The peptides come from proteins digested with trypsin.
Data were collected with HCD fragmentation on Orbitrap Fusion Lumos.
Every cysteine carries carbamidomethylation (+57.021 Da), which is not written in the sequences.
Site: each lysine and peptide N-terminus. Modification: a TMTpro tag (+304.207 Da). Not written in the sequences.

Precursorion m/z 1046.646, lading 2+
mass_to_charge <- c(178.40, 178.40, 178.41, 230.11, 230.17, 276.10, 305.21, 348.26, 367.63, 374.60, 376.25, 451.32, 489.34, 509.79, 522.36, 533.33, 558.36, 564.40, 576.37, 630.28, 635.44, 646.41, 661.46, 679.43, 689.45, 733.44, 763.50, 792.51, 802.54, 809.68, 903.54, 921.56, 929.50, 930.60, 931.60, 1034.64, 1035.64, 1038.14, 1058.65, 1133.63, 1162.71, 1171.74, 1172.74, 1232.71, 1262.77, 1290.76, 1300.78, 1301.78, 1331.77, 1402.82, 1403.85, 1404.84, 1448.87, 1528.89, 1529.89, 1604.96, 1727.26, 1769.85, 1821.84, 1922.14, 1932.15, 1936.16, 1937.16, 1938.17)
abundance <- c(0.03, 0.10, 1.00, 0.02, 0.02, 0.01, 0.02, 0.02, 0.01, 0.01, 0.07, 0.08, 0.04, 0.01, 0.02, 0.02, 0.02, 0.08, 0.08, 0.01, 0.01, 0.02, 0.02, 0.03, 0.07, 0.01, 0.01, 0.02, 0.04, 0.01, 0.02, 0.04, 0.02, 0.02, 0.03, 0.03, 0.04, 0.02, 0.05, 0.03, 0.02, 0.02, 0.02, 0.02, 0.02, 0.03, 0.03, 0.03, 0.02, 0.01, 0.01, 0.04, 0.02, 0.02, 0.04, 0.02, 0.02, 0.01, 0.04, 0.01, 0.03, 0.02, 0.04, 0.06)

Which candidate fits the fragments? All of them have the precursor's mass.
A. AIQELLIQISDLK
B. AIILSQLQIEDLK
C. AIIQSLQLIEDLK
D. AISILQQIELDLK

Answer: D
Matched b and y fragment ions: 6 for A, 12 for B, 12 for C and 19 for D.

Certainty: 99%
Explained peaks: 305.21 is intact tag; 348.26 is a1; 376.25 is b1; 451.32 is y1; 489.34 is b2; 558.36 is b3-H2O; 564.40 is y2; 576.37 is b3; 661.46 is a4; 679.43 is y3; 689.45 is b4; 792.51 is y4; 802.54 is b5; 903.54 is y5-H2O; 921.56 is y5; 930.60 is b6; 931.60 is b6 isotope; 1034.64 is y6; 1038.14 is prec-NH3^2+; 1058.65 is b7; 1162.71 is y7; 1171.74 is b8; 1172.74 is b8 isotope; 1290.76 is y8; 1300.78 is b9; 1301.78 is b9 isotope; 1403.85 is y9; 1528.89 is b11